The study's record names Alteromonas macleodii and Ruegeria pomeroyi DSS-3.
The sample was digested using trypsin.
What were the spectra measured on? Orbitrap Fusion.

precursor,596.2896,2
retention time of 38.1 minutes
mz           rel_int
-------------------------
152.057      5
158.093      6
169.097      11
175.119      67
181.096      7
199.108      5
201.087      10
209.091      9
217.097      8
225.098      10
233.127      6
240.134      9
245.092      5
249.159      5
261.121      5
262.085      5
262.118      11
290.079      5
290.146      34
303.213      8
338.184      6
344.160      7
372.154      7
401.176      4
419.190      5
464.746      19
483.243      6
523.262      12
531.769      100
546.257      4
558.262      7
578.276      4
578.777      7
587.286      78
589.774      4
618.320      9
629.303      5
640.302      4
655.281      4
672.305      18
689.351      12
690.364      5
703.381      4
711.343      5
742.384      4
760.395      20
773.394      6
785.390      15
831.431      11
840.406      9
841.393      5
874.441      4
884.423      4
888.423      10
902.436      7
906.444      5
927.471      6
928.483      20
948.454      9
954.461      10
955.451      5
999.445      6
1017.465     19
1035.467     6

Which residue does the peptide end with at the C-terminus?
Arginine, R.

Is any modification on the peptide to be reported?
No, nothing to report.

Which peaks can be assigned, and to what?
- 175.119: y1 +R
- 290.146: y2 +D
- 419.190: y3 +E
- 483.243: y7^2
- 531.769: y8^2 +P
- 773.394: b6
- 902.436: b7 +E
- 1017.465: b8 +D
- 158.093: y1-NH3
- 401.176: y3-H2O
- 558.262: y4-NH3
- 672.305: y5-NH3
- 785.390: y6-NH3
- 948.454: y7-NH3
- 523.262: y8-NH3^2
- 209.091: b2-H2O
- 372.154: b3-H2O
- 884.423: b7-H2O
- 999.445: b8-H2O
- 199.108: a2
- 874.441: a7
- 587.286: prec-H2O^2
- 233.127: internal-PY-CO
- 261.121: internal-PY

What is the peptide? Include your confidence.
EPYLNREDR (confidence 0.98)
Another precursor seems to contribute: FNPAAAGEEKR, 2+, precursor 595.30. Ions: b2 262.118, y2 303.213, y5 618.320, b7 629.303, y7 760.395, y8 831.431, y9 928.483